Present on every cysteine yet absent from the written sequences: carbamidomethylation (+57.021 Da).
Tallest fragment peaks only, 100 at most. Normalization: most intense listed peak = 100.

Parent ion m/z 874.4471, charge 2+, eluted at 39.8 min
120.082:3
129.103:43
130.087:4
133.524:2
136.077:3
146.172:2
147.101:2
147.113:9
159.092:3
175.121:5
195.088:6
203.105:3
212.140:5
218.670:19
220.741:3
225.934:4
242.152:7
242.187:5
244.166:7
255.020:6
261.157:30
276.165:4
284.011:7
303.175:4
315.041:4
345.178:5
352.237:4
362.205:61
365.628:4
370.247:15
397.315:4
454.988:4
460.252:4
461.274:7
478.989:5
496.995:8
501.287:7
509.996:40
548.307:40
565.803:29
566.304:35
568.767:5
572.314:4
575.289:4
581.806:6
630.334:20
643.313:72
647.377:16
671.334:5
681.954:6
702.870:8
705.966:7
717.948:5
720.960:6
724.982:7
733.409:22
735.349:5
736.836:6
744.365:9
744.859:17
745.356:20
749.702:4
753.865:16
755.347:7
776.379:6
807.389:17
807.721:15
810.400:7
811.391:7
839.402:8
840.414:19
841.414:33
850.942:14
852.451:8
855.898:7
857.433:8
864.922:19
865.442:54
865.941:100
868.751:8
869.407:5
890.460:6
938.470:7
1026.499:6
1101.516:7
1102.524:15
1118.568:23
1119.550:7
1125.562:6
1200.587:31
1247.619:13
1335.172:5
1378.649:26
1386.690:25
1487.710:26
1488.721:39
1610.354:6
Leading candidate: KLQMENNGWVSVTNK
Estimated confidence: confident, 99%
Other possibilities: none close
Modifications: none; Formula: C75H122N22O24S; Calculated mass: 1746.8723 Da; Precursor error: +4.2 ppm; Matched intensity: 49%; Cleavages seen: 12 of 14; Protein: Alpha-catulin (CTNNAL1, Q9UBT7); Position in protein: 713-727; Organism: Homo sapiens; Order not fixed by the main ion series: N7-W9
Marked peaks: 147.11 = y1, 261.16 = y2, 362.21 = y3, 461.27 = y4, 548.31 = y5, 647.38 = y6, 1118.57 = y10, 1247.62 = y11, 1378.65 = y12, 753.87 = y13++, 810.40 = y14++, 242.19 = b2, 370.25 = b3, 501.29 = b4, 630.33 = b5, 744.37 = b6, 1101.52 = b9, 1200.59 = b10, 1386.69 = b12, 129.10 = y1-H2O, 130.09 = y1-NH3, 345.18 = y3-NH3, 744.86 = y13-H2O++, 352.24 = b3-H2O, 840.41 = b7-H2O, 865.44 = prec-H2O++, 865.94 = prec-NH3++, 242.15 = int LQ, 159.09 = W immonium, 745.36 = y13-H2O++ 13C

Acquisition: Source organism: Homo sapiens. Protein cleavage by trypsin. The method of fragmentation was HCD.